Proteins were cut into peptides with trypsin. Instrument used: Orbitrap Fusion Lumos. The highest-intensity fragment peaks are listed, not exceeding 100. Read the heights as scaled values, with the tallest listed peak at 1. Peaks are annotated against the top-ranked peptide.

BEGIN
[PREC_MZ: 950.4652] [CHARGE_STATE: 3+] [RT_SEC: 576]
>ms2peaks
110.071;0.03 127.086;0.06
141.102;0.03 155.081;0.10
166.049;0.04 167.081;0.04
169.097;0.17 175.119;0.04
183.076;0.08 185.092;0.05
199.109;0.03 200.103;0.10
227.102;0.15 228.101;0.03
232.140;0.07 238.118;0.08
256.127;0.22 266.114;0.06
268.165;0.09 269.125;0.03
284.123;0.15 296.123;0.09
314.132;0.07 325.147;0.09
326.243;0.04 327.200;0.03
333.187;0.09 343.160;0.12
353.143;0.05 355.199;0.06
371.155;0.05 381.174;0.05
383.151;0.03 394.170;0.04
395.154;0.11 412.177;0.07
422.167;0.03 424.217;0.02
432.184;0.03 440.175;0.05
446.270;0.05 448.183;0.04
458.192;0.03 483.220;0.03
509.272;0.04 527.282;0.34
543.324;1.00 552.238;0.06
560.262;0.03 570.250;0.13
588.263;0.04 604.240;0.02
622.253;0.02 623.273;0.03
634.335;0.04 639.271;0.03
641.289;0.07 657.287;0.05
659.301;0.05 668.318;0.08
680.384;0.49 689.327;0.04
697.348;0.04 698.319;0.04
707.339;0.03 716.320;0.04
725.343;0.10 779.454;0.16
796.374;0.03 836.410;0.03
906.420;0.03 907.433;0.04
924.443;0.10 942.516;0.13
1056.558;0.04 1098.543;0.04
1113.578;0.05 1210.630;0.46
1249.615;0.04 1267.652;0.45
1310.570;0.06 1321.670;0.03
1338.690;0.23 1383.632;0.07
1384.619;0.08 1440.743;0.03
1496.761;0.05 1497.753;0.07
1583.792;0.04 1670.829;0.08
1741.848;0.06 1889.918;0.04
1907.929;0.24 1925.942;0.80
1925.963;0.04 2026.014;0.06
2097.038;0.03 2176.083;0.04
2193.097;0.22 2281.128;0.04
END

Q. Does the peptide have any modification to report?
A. No, there is none to report.

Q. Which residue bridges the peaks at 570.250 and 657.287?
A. Observed difference: 87.037. Matching residue: serine (S). Residue mass: 87.032.

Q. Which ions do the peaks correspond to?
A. 110.071 [immonium H], 127.086 [internal GP-28], 141.102 [internal PA-28], 155.081 [internal GP], 167.081 [internal SP-18], 169.097 [internal PA], 175.119 [y1], 183.076 [b2-17], 185.092 [internal SP], 199.109 [internal PE-28], 200.103 [b2], 227.102 [internal PE], 232.140 [y2], 238.118 [internal SPA-18], 256.127 [internal SPA], 266.114 [internal GPE-18], 268.165 [internal PAV], 269.125 [internal PGN], 284.123 [internal GPE], 296.123 [internal PES-18], 314.132 [internal PES], 333.187 [y3], 343.160 [internal SSPA], 355.199 [internal SPAV], 371.155 [internal GPES], 432.184 [internal PGNY], 446.270 [y4], 483.220 [b5], 543.324 [y5], 552.238 [b6-18], 570.250 [b6], 634.335 [y12(2+)], 639.271 [b7-18], 657.287 [b7], 668.318 [internal PGNYVH], 680.384 [y6], 779.454 [y7], 924.443 [b10], 942.516 [y8], 1056.558 [y9], 1113.578 [y10], 1210.630 [y11], 1267.652 [y12], 1321.670 [y13-17], 1338.690 [y13], 1496.761 [y15], 1497.753 [y15 iso1], 1583.792 [y16], 1670.829 [y17], 1741.848 [y18], 1907.929 [y20-18], 1925.942 [y20], 2176.083 [y23-17], 2193.097 [y23]

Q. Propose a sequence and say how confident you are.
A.
- AQGPESSPAVPSASSGTAGPGNYVHPLTGR (confidence 99%)